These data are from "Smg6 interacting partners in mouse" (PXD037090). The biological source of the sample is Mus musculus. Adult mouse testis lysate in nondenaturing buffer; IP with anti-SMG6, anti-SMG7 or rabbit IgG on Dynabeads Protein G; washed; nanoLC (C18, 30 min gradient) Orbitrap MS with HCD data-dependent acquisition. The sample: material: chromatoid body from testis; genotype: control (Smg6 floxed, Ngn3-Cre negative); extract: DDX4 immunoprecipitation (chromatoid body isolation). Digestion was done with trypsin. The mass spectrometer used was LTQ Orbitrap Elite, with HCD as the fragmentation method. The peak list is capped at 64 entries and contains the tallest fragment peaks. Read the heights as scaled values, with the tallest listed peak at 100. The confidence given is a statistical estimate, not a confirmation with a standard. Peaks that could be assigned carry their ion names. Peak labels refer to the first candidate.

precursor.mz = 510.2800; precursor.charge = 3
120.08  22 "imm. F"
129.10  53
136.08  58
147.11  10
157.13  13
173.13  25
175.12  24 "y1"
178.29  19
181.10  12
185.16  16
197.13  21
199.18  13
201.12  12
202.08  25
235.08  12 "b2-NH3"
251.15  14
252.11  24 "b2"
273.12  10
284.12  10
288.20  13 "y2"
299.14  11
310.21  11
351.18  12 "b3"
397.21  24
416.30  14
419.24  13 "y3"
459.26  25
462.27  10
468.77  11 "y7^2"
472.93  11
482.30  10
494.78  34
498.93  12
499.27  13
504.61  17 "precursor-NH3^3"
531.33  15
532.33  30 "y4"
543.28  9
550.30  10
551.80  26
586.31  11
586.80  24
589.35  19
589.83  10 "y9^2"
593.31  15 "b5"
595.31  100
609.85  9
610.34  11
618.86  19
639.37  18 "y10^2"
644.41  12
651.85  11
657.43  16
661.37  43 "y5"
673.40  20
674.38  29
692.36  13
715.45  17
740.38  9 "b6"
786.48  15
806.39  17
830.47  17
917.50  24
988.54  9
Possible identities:
1) NHVLEFKEIMLR (near certain, 99%)
PTMs: none | Error: -3.3 ppm | Bond coverage: 9 of 11 | Taxon: Mus musculus | Precursor neutral mass: 1527.818 Da